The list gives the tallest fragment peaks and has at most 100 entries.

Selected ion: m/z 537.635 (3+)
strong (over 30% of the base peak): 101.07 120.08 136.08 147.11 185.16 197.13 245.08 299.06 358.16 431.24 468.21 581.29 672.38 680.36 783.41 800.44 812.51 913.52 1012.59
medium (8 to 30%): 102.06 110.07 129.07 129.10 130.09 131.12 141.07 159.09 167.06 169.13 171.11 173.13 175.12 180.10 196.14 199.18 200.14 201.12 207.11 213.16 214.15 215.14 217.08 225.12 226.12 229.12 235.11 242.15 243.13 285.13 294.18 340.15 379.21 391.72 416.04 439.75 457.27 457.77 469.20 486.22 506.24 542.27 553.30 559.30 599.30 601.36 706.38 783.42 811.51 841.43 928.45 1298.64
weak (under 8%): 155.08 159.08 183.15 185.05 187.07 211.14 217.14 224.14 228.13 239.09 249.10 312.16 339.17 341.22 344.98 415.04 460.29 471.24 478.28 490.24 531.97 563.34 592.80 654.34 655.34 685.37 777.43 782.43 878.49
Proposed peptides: {"QLDELVLQLQHFK": 0.99}
Modifications: none
Formula: C74H119N19O21
Share of listed intensity explained: 62%
Bonds covered: 10 of 12
Source protein: Palm2 and akap2 fusion isoform X1 (palm2akap2, A0AB32U0R7)
Position in protein: 67-79
What each peak is: {"147.11": "y1", "294.18": "y2", "431.24": "y3", "559.30": "y4", "672.38": "y5", "800.44": "y6", "913.52": "y7", "1012.59": "y8", "563.34": "y9^2", "685.37": "y11^2", "242.15": "b2", "486.22": "b4", "599.30": "b5", "129.10": "y1-H2O", "130.09": "y1-NH3", "542.27": "y4-NH3", "783.41": "y6-NH3", "224.14": "b2-H2O", "225.12": "b2-NH3", "339.17": "b3-H2O", "340.15": "b3-NH3", "468.21": "b4-H2O", "469.20": "b4-NH3", "581.29": "b5-H2O", "680.36": "b6-H2O", "101.07": "a1", "214.15": "a2", "185.16": "LV-CO internal", "201.12": "LD-CO internal", "213.16": "LV internal", "215.14": "EL-CO internal", "217.08": "DE-CO internal", "229.12": "LD internal", "243.13": "EL internal", "245.08": "DE internal", "285.13": "HF internal", "341.22": "VLQ internal", "358.16": "LDE internal", "379.21": "LQH internal", "471.24": "LDEL internal", "102.06": "immonium E", "110.07": "immonium H", "120.08": "immonium F"}

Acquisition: The sample was taken from Danio rerio. Sample details: material: larval heads. Proteins were cut into peptides with trypsin. Recorded on Q Exactive. Fragments with a clear isotope pattern were recalculated as singly charged ions.